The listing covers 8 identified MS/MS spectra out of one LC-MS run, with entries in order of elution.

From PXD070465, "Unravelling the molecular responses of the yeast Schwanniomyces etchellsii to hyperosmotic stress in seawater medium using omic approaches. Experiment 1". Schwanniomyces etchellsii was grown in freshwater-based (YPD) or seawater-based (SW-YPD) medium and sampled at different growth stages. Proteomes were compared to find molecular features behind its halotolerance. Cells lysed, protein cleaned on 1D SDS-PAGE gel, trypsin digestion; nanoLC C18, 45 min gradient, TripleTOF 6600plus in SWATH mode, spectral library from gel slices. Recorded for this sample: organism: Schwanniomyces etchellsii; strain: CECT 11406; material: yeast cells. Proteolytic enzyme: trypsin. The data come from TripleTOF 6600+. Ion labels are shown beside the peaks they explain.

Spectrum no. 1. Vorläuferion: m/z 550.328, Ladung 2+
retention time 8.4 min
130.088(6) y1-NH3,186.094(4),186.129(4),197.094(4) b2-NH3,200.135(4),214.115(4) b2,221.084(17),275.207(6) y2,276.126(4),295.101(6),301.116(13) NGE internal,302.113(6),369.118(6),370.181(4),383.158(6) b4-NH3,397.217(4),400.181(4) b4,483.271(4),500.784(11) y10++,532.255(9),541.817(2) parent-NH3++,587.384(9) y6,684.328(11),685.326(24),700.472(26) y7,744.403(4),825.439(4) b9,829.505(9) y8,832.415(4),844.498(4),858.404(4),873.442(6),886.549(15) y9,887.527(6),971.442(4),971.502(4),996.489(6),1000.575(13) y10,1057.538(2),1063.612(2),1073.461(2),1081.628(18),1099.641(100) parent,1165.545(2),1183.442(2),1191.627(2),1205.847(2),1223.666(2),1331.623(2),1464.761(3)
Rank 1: VNGELGAAIKK
Estimated probability: 99%
Calculated monoisotopic mass: 1098.6397 Da; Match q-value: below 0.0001; Order taken from the database: G6-I9

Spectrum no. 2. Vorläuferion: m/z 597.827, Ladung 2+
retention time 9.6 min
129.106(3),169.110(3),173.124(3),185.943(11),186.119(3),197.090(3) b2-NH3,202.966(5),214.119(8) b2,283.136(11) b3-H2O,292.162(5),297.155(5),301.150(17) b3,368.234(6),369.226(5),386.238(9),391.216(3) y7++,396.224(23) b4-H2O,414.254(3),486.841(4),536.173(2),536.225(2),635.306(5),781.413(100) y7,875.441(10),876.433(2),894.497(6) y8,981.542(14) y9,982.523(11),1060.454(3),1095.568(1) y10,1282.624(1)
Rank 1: VNSIPEASHIK
Estimated probability: 90%
Calculated monoisotopic mass: 1193.6404 Da; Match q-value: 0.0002; Order taken from the database: P5-K11

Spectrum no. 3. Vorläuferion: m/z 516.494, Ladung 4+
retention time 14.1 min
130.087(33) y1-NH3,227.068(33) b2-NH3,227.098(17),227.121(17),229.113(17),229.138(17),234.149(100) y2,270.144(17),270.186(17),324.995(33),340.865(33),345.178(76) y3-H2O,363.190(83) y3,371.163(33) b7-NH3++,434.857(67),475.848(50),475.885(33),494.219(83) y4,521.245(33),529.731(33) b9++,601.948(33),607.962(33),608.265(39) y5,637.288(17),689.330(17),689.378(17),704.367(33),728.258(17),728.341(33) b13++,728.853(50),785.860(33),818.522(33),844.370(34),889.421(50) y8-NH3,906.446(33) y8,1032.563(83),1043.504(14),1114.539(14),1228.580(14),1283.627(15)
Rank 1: DQVDGKDYHVLANNMESK
Estimated probability: 90%
Calculated monoisotopic mass: 2061.9426 Da; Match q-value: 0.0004; Order taken from the database: D1-H9, L11-N13, S17-K18

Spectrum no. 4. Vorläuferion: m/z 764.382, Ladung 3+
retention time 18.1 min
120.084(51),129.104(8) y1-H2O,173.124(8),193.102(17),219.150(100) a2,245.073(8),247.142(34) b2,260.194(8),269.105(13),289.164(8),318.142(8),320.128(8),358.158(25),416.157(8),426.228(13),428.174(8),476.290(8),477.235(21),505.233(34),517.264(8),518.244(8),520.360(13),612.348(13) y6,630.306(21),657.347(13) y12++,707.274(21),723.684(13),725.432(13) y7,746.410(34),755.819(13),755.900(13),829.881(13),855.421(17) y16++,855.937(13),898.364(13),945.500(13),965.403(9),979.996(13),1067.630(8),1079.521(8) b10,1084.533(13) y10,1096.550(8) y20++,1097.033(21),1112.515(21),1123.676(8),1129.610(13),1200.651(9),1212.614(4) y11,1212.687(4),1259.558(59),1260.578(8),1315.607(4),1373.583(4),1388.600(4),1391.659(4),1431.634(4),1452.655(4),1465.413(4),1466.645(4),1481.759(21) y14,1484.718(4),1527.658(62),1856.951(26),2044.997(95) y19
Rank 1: VFSTFNNPATKEDDIHSLAGK
Estimated probability: 90%
Calculated monoisotopic mass: 2290.1230 Da; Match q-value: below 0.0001; Order taken from the database: S3-F5, P8-A9, E12-D14, H16-K21

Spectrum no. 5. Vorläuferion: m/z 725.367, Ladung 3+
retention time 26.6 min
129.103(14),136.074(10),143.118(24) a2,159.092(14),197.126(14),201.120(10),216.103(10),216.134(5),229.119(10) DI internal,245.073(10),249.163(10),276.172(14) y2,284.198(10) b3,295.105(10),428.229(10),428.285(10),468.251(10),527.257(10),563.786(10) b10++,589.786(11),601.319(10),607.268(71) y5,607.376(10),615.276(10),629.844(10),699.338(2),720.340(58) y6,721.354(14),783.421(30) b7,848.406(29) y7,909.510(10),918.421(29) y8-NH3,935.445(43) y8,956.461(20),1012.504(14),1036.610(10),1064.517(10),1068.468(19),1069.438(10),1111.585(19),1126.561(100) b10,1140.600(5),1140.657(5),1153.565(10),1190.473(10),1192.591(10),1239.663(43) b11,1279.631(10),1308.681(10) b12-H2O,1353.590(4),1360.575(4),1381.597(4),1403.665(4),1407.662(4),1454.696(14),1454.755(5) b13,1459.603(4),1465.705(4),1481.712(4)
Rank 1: AVLLRDDIDDISQISEDTR
Estimated probability: 90%
Calculated monoisotopic mass: 2173.0863 Da; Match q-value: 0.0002; Order taken from the database: A1-L3, L4-D7, I8-D10, S15-D17, T18-R19

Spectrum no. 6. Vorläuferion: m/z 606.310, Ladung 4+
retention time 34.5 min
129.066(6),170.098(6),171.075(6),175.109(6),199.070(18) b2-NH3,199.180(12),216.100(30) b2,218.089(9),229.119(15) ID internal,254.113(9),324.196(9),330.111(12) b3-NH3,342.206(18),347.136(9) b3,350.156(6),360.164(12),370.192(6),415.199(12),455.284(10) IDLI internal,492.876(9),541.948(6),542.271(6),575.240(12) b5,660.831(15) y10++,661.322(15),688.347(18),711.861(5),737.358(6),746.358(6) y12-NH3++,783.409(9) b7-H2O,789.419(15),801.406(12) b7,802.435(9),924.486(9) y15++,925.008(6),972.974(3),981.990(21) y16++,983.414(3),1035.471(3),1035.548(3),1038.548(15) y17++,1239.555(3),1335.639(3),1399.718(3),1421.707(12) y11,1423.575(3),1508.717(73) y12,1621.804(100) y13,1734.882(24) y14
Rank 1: TNMIDLILSTNEVHFEAYRR
Estimated probability: 90%
Calculated monoisotopic mass: 2421.2111 Da; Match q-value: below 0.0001; Order taken from the database: T1-N2, N11-R20

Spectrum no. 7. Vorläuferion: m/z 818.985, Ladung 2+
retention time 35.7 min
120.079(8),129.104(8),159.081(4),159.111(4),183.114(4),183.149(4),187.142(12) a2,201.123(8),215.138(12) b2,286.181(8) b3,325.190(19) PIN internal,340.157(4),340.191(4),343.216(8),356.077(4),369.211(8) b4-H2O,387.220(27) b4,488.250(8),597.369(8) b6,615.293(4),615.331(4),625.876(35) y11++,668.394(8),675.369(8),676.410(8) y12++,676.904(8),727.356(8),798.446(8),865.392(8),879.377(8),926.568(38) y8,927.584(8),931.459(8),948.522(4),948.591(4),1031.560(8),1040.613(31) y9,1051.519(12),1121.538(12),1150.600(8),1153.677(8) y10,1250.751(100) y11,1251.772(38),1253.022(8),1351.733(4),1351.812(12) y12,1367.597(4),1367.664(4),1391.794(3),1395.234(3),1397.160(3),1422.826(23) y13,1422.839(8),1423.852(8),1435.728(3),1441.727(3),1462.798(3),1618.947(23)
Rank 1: TLATPINPSDLLLIR
Estimated probability: 90%
Calculated monoisotopic mass: 1635.9560 Da; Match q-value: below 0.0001; Order taken from the database: T1-L2, P8-R15

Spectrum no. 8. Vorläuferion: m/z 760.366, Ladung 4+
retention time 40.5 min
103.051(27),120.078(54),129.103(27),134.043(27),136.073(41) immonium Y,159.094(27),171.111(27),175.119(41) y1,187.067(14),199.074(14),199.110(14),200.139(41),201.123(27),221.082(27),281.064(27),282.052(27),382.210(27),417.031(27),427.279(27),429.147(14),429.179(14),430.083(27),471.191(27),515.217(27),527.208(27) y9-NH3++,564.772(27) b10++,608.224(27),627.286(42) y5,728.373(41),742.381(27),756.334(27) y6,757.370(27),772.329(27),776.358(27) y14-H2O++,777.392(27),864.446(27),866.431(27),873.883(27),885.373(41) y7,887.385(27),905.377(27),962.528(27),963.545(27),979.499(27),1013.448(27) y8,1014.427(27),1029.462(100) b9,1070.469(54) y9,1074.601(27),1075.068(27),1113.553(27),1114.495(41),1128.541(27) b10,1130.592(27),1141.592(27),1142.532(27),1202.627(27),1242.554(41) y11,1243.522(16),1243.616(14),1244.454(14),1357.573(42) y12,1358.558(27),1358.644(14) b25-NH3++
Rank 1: KPC[Carbamidomethyl]TIDGEQVLLDVLDTAGQEEYSAMR
Estimated probability: 90%
Calculated monoisotopic mass: 3037.4373 Da; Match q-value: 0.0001; Order taken from the database: K1-Q9, L11-L15, T17-A18, Y23-M26